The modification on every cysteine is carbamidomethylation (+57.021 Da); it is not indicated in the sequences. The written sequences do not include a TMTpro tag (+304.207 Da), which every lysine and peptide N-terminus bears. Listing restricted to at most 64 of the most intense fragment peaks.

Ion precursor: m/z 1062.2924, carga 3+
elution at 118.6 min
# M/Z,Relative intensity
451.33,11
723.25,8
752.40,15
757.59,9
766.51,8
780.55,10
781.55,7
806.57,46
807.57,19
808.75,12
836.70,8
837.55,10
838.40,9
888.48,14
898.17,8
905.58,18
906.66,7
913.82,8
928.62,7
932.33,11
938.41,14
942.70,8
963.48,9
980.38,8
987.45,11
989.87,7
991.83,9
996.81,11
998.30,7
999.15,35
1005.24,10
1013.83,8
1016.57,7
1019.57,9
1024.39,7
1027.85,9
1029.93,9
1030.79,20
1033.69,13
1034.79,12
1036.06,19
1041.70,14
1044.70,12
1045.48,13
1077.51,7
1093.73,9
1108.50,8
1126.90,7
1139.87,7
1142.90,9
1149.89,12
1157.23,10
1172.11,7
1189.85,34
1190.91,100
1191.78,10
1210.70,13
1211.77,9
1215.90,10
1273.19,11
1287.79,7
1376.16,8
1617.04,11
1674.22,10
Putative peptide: GTFGIPLWVQVLGPLIGVQVPEEK (high)
Mods: only the fixed ones
Elemental formula: C139[13C]14H244N30[15N]4O38
Precursor error: -0.1 ppm
Explained intensity: 22%
Protein match: Glutathione S-transferase theta-2B (GSTT2B, P0CG30)
Precursor neutral mass: 3183.855 Da
What each peak is: 451.33 [y1], 806.57 [y4], 905.58 [y5], 1033.69 [y6], 1189.85 [y8], 1005.24 [y16(2+)], 780.55 [b5], 1016.57 [y6-NH3], 989.87 [b16-H2O(2+)], 807.57 [y4 isotope], 906.66 [y5 isotope]

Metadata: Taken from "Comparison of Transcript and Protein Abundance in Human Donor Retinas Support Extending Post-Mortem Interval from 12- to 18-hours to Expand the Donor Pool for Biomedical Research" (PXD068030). Species of origin: Homo sapiens. Sample conditions: material: retina (macular punch inferior to fovea); mixed in multiplex: post-mortem interval 12 h and 18 h, 7 donors; fraction: high pH fraction 50% acetonitrile. Digested with trypsin. Acquisition details: instrument Orbitrap Eclipse, fragmentation CID. The fragment scans are low resolution (about ±0.5 m/z).